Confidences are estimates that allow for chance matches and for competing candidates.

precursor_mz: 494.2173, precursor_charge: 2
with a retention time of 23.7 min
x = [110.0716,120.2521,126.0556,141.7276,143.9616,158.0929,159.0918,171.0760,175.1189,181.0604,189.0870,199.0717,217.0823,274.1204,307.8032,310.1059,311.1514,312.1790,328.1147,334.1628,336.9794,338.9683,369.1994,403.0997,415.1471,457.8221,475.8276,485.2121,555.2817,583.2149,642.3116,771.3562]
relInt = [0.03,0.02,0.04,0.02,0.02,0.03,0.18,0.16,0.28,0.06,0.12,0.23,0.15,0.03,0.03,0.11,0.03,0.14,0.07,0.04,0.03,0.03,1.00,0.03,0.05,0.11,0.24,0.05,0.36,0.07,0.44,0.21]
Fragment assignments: y1 +R 175.12, y2 +H 312.18, y3 +G 369.20, y4 +W 555.28, y5 +S 642.31, y6 +E 771.36, b2 +ES 217.08, y1-NH3 158.09, b2-H2O 199.07, b3-H2O 328.11, b4-H2O 415.15, a2 189.09, p-H2O^2+ 485.21, int. SW 274.12, imm. H 110.07, imm. W 159.09
First choice: ESESWGHR - secure, 99%
Mods: none
Elemental formula: C41H58N14O15
Calculated mass: 986.4206 Da
Explained intensity: 76%
Cleavages seen: 6 of 7
Source protein: KN motif and ankyrin repeat domain-containing protein 4 (KANK4, Q5T7N3)
Order taken from the database: E1-S2

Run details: Material from Homo sapiens was analysed. Peptide fragmentation: HCD.